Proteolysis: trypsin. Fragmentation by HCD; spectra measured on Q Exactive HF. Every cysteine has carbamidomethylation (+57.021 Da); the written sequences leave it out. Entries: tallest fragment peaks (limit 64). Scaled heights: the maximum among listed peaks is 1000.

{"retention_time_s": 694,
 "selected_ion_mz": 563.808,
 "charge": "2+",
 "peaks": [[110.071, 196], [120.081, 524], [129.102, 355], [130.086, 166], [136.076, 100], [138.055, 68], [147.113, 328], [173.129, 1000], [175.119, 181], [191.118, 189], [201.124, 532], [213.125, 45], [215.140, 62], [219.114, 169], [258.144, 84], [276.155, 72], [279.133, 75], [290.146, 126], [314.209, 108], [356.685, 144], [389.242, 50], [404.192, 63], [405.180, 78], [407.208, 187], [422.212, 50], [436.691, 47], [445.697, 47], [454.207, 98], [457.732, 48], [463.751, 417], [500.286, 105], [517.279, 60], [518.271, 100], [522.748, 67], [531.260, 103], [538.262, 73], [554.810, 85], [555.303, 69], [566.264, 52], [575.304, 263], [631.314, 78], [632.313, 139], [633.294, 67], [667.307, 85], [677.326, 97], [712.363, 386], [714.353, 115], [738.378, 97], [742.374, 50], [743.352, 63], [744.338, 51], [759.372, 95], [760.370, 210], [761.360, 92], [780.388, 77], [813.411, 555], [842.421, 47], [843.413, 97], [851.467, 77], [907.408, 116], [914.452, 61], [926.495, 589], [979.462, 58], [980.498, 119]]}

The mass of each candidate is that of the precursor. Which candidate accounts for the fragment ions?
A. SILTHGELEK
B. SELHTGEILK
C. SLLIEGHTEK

A
Matched b and y ions: 15 for A, 2 for B and 10 for C.

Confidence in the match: 99%
Fragment ions: imm(H) (110.071), y1-H2O (129.102), y1-NH3 (130.086), y1 (147.113), a2 (173.129), b2 (201.124), internal LT (215.140), y2-H2O (258.144), y2 (276.155), b3 (314.209), y6²⁺ (356.685), y3 (389.242), y7²⁺ (407.208), y8²⁺ (463.751), y5 (575.304), y6 (712.363), b7 (738.378), y7 (813.411), b8 (851.467), y8 (926.495), b9 (980.498)